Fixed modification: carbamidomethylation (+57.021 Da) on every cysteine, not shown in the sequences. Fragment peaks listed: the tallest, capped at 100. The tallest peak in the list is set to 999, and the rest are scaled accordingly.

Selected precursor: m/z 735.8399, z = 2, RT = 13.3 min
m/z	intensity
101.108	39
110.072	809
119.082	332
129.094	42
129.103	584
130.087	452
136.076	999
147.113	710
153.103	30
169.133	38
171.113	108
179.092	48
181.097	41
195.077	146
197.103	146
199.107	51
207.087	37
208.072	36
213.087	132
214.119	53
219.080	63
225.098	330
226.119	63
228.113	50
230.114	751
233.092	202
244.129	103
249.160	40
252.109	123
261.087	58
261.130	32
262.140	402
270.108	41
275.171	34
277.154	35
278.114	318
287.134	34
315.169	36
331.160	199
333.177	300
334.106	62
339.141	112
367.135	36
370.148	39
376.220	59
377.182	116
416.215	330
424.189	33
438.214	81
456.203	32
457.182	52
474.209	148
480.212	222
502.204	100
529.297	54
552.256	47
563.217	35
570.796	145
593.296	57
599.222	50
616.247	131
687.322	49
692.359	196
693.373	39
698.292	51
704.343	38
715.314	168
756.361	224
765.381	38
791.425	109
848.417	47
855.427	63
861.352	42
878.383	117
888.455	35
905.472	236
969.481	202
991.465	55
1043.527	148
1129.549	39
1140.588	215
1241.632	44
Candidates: {"YNSHNVYIM(ox)ADK": "99%"}
Mods: oxidation on M9 | Organism: Aequorea victoria | Observed mass: 1469.665 Da
Annotated peaks:
- imm Y, 136.076
- imm H, 110.072
- y1, 147.113
- y1-H2O, 129.103
- y1-NH3, 130.087
- y2, 262.140
- y4-CH4SO, 416.215
- internal SH, 225.098
- b2, 278.114
- y3, 333.177
- y8-CH4SO, 905.472
- y6, 756.361
- y4, 480.212
- y8, 969.481
- y6-CH4SO, 692.359
- b6, 715.314
- a4, 474.209
- internal SH-CO, 197.103
- b5, 616.247
- internal HN, 252.109
- b7, 878.383
- internal NVY, 377.182
- internal NSH, 339.141
- y7-CH4SO, 791.425
- y2-H2O, 244.129
- b4, 502.204
- internal M(ox)A, 219.080
- y7, 855.427
- internal M(ox)AD, 334.106
- internal VYI, 376.220
- b2-NH3, 261.087
- y5, 593.296
- b8, 991.465
- y5-CH4SO, 529.297
- internal NV, 214.119
- b6-NH3, 698.292
- b5-NH3, 599.222
- a6, 687.322
- b7-NH3, 861.352
- internal YI-CO, 249.160
- imm K, 101.108
- internal SH-H2O, 207.087
- y3-H2O, 315.169
- internal YI, 277.154
- internal YIM(ox), 424.189

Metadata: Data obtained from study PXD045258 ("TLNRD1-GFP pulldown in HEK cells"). Organism(s): Homo sapiens. Conditions of this sample: strain: HEK293T; material: cell lysate; genotype: transient expression of GFP; treatment: GFP bait (control); medium: DMEM with 10% fetal bovine serum; extract: GFP-Trap pulldown. Proteins were cut into peptides with trypsin. Setup: Orbitrap Fusion Lumos, HCD.